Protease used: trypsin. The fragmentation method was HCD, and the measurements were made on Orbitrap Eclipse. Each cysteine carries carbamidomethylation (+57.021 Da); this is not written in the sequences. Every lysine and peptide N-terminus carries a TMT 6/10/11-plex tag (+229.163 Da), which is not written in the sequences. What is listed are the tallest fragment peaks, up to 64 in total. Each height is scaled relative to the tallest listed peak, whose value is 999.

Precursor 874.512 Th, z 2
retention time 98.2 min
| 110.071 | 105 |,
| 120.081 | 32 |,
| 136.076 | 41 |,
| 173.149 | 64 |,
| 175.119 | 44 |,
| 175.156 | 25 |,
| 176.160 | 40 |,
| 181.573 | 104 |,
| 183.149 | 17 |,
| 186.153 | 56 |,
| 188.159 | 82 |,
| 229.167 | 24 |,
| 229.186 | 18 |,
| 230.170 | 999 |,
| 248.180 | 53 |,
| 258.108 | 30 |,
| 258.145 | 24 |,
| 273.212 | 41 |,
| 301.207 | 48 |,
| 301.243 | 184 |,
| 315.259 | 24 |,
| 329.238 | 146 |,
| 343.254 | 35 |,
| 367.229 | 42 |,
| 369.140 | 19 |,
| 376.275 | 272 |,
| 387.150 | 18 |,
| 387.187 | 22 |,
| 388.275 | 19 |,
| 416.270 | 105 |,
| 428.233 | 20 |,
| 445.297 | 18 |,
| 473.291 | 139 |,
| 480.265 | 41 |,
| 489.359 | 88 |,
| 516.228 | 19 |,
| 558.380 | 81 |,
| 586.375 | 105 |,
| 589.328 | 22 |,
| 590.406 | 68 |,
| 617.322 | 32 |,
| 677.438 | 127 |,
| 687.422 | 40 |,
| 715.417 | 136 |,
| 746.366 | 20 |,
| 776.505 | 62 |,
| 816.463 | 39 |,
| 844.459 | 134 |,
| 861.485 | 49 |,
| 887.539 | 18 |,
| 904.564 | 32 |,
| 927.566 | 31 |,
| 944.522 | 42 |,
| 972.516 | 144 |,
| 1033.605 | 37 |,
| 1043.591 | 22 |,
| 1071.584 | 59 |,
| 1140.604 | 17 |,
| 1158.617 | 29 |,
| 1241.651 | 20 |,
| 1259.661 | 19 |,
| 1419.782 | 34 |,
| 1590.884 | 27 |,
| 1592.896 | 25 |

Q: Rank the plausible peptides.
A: VSGLEEQVSTLK
Conf.: 99%
Other contenders: none

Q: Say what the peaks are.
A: tag ion at 230.170, int(EQ) at 258.108, int(SGL) at 258.145, a1 at 301.243, b1 at 329.238, int(EEQ-H2O) at 369.140, y1 at 376.275, int(EEQ) at 387.150, int(SGLE) at 387.187, a2 at 388.275, b2 at 416.270, a3 at 445.297, b3 at 473.291, y2 at 489.359, a4 at 558.380, b4 at 586.375, y3 at 590.406, y4 at 677.438, a5 at 687.422, b5 at 715.417, y5 at 776.505, a6 at 816.463, b6 at 844.459, y6-NH3 at 887.539, y6 at 904.564, a7 at 944.522, b7 at 972.516, y7 at 1033.605, a8 at 1043.591, b8 at 1071.584, b9-H2O at 1140.604, b9 at 1158.617, b10-H2O at 1241.651, b10 at 1259.661, y11 at 1419.782

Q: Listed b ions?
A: b1, b2, b3, b4, b5, b6, b7, b8, b9 and b10.

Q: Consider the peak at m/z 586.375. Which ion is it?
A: The signal at m/z 586.375 corresponds to b4, namely the first 4 residues (VSGL), charge 1+.

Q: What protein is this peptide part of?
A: Rootletin (Crocc, Q8CJ40), residues 1975 to 1986.

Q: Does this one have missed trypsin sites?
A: None.